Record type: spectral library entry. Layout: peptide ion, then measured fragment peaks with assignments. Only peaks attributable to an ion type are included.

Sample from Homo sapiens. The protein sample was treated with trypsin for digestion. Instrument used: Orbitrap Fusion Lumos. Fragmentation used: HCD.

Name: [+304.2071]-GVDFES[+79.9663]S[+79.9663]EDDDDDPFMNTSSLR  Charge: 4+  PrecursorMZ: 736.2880
120.080	358	Imm-F
175.118	119	y1
217.133	277	internal PF-CO
231.060	76	internal DD
245.128	144	internal PF
362.235	81	b1
375.234	95	y3
461.303	216	b2
462.266	279	y4
526.761	153	y9 2+
563.313	312	y5
576.330	834	b3
659.345	174	y6-H2O
660.330	137	y6-NH3
677.355	999	y6
723.398	589	b4
790.385	145	y7-H2O
791.373	142	y7-NH3
808.395	918	y7
852.439	534	b5
955.463	344	y8
1052.514	262	y9
ID confidence: 99%

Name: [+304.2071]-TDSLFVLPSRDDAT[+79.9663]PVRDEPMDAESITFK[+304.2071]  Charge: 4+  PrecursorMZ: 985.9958
227.102	53	internal EP
451.319	114	y1
521.289	34	b2
598.388	50	y2
699.435	75	y3
768.421	36	b11 2+
825.935	121	b12 2+
861.451	27	b13 2+
868.470	25	b5
899.549	30	y5
902.972	330	b14-H3PO4 2+
948.112	44	b22 3+
961.498	647	precursor-H3PO4 4+
961.748	999	precursor-H3PO4 4+ 13C
967.539	31	b6
981.490	38	precursor-H2O 4+
981.739	66	precursor-NH3 4+
1020.023	242	y15 2+
1080.624	26	b7
1097.061	56	y17-H3PO4 2+
1099.630	97	y7
1442.750	36	y10
ID confidence: 99%

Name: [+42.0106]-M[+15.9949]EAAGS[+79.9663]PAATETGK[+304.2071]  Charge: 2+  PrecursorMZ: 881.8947
190.053	563	b1
305.214	172	tag ion
319.095	650	b2
390.132	819	b3
451.320	198	y1
461.169	353	b4
508.341	468	y2
539.806	133	y8 2+
587.212	134	b6-H3PO4
602.828	174	y10-H3PO4 2+
609.388	583	y3
684.264	125	b7-H3PO4
738.431	459	y4
755.302	155	b8-H3PO4
839.478	999	y5
892.504	118	y6-H2O
910.515	654	y6
981.551	239	y7
1078.604	614	y8
1204.646	517	y10-H3PO4
1275.683	194	y11-H3PO4
ID confidence: 99%

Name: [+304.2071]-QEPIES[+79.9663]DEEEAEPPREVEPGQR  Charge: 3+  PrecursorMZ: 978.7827
175.118	67	y1
433.272	81	b1
440.224	29	y4-NH3
457.251	260	y4
534.320	23	a2
562.315	129	b2
574.295	52	y10-NH3 2+
582.808	251	y10 2+
682.848	38	y12 2+
685.360	23	y6
708.365	21	internal PPREVE
747.368	36	y13 2+
772.451	49	b4
811.890	36	y14 2+
876.411	101	y15 2+
901.493	34	b5
933.923	31	y16 2+
946.121	999	precursor-H3PO4 3+
968.435	28	y17-H3PO4 2+
1085.540	37	b7-H3PO4
1138.023	165	y20-H3PO4 2+
1147.581	80	y10-NH3
1164.608	71	y10
1190.556	98	b18-H3PO4 2+
1202.545	29	y21-H3PO4 2+
1672.745	46	b12-H3PO4
ID confidence: 99%

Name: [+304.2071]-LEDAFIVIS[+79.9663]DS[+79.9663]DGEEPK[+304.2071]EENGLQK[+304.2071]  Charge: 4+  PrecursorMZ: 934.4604
120.080	256	Imm-F
305.213	60	tag ion
418.298	51	b1
451.319	327	y1
562.351	81	y2-NH3
579.377	286	y2
659.403	50	internal EPK[+304.2071]
662.367	168	b3
733.404	484	b4
749.483	206	y4
788.445	67	internal EEPK[+304.2071]
817.473	77	y9-NH3 2+
825.985	228	y9 2+
826.482	443	y9 2+ 13C
852.476	81	a5
863.524	71	y5
880.472	999	b5
881.997	64	y10-NH3 2+
983.536	56	y12 2+
993.555	707	b6
1092.624	420	b7
ID confidence: 99%